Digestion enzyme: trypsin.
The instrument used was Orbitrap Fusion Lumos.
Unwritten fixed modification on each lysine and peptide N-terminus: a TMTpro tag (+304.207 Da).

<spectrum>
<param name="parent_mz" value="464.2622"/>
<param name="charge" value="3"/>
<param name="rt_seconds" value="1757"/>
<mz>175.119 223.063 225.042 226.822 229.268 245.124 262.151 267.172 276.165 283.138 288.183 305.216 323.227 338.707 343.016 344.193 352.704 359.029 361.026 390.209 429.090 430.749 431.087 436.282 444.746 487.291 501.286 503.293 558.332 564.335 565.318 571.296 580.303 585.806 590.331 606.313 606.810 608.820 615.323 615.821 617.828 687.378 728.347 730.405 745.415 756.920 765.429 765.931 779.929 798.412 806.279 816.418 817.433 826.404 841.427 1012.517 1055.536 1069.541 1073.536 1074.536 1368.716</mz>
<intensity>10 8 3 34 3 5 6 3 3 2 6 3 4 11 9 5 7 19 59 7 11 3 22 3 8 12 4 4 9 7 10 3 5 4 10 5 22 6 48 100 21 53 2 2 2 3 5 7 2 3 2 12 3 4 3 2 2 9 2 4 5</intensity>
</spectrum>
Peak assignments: 175.12 y1, 245.12 y2-NH3, 262.15 y2, 288.18 b3 2+, 305.22 cleaved tag, 344.19 y6 2+, 352.70 b4 2+, 390.21 y3, 444.75 b6 2+, 501.29 b7 2+, 503.29 y4, 558.33 b3-NH3, 565.32 b8 2+, 590.33 y5, 687.38 y6, 798.41 y7-H2O, 816.42 y7, 1012.52 y9-NH3
Possible sequences:
- GGREPSLQSR [0.99]
Modified residues: only the fixed ones
Formula: C51[13C]7H100N18[15N]2O19
Monoisotopic mass: 1389.7649 Da
Mass error: -0.1 ppm
Bond coverage: 7 of 9
Precursor neutral mass: 1389.765 Da